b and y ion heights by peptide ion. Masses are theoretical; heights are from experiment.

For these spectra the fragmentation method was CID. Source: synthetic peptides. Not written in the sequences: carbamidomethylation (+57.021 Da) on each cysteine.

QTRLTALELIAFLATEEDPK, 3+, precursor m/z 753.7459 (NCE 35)
230.114/3 "b2"
244.166/2408 "y2"
300.677/9 "b5++"
309.142/4 "y5++"
336.195/4 "b6++"
359.193/2325 "y3"
386.215/115 "b3"
392.737/23 "b7++"
395.185/4 "y7++"
451.727/45 "y8++"
457.259/374 "b8++"
488.235/1506 "y4"
499.299/113 "b4"
513.801/1418 "b9++"
525.261/145 "y9++"
560.780/46 "y10++"
570.343/1742 "b10++"
600.346/278 "b5"
605.861/1833 "b11++"
617.278/2537 "y5"
617.322/2537 "y11++"
671.383/558 "b6"
679.396/2852 "b12++"
718.325/3926 "y6"
735.938/5781 "b13++"
738.385/81 "y13++"
771.456/3486 "b14++"
784.468/148 "b7"
789.362/4189 "y7"
794.927/98 "y14++"
821.980/2693 "b15++"
830.446/290 "y15++"
880.969/48 "y16++"
886.501/1681 "b16++"
902.447/1097 "y8"
913.510/309 "b8"
937.511/199 "y17++"
951.023/10000 "b17++"
1015.562/38 "y18++"
1026.594/460 "b9"
1049.515/1344 "y9"
1057.062/405 "b19++"
1120.552/693 "y10"
1139.678/390 "b10"
1210.715/254 "b11"
1233.636/121 "y11"
1346.720/41 "y12"
1357.784/177 "b12"
1470.868/93 "b13"
1541.905/34 "b14"
1642.953/12 "b15"

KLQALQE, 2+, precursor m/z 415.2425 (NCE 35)
148.060/3682 "y1"
221.145/15 "b4++"
242.186/1057 "b2"
276.119/4084 "y2"
277.687/695 "b5++"
341.716/3147 "b6++"
370.245/6084 "b3"
389.203/1140 "y3"
441.282/1443 "b4"
460.240/4714 "y4"
554.366/7729 "b5"
588.299/994 "y5"
682.425/10000 "b6"
701.383/86 "y6"

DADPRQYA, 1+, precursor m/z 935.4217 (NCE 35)
302.098/2 "b3"
381.177/7 "y3"
399.151/4 "b4"
537.278/14 "y4"
555.252/26 "b5"
634.331/10000 "y5"
683.311/22 "b6"
749.358/37 "y6"
820.395/244 "y7"
846.374/123 "b7"

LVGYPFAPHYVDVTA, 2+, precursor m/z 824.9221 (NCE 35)
270.181/486 "b3"
290.171/87 "y3"
405.198/2086 "y4"
433.245/1519 "b4"
451.224/170 "y8++"
504.266/162 "y5"
530.297/219 "b5"
560.277/120 "y10++"
573.293/445 "b10++"
608.803/2247 "y11++"
667.330/983 "y6"
677.366/1127 "b6"
680.340/1556 "b12++"
690.335/1306 "y12++"
718.846/1591 "y13++"
729.874/4043 "b13++"
748.403/2281 "b7"
768.380/2483 "y14++"
780.398/10000 "b14++"
804.389/1254 "y7"
845.456/116 "b8"
901.441/2476 "y8"
972.479/1527 "y9"
982.515/677 "b9"
1119.547/529 "y10"
1145.578/308 "b10"
1216.600/9780 "y11"
1244.646/679 "b11"
1359.673/502 "b12"
1379.663/201 "y12"
1436.684/610 "y13"
1458.742/1257 "b13"
1535.753/16 "y14"
1559.789/24 "b14"